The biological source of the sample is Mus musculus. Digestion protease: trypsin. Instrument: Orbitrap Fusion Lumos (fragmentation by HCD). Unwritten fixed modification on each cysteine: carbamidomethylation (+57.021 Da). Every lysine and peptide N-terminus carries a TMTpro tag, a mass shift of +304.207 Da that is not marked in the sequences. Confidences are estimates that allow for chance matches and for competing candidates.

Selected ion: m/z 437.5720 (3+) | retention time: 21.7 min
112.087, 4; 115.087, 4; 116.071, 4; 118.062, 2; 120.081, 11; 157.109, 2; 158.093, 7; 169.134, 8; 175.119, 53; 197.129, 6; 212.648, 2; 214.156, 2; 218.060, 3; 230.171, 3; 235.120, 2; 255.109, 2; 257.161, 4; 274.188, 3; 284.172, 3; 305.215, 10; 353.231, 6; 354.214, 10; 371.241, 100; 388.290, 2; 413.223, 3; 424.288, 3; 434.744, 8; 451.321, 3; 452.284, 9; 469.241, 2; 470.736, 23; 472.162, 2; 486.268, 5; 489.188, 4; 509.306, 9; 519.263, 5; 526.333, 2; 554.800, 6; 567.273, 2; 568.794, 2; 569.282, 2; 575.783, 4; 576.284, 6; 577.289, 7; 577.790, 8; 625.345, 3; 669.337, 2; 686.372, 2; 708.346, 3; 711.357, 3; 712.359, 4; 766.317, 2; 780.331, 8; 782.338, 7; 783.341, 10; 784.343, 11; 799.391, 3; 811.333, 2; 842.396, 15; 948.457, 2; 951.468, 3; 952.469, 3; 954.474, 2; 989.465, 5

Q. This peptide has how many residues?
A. Residue count: 8.

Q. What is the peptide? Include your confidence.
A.
* FGCRDPVR (prob. 99%)

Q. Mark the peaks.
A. y1 +R (175.119), y2 +V (274.188), y3 +P (371.241), y4 +D (486.268), b1 +F (452.284), b2 +G (509.306), b3 +C (669.337), b4^2 +R (413.223), b5^2 +D (470.736), b6^2 +P (519.263), b7^2 +V (568.794), y1-18 (157.109), y1-17 (158.093), y2-17 (257.161), y3-18 (353.231), y3-17 (354.214), y4-17 (469.241), y5-17 (625.345), y7-17 (842.396), a1 (424.288), int PV-28 (169.134), int PV (197.129), int GC (218.060), int GCRD (489.188), imm. R-17 (112.087), imm. F (120.081), cleaved tag (305.215)

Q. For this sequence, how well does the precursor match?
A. +4.3 ppm, based on a calculated m/z of 437.5701.

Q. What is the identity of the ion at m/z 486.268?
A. m/z 486.268: y4, the last 4 residues (DPVR), charge 1+.

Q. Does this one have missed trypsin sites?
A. No cut occurred after R4, so the count is 1.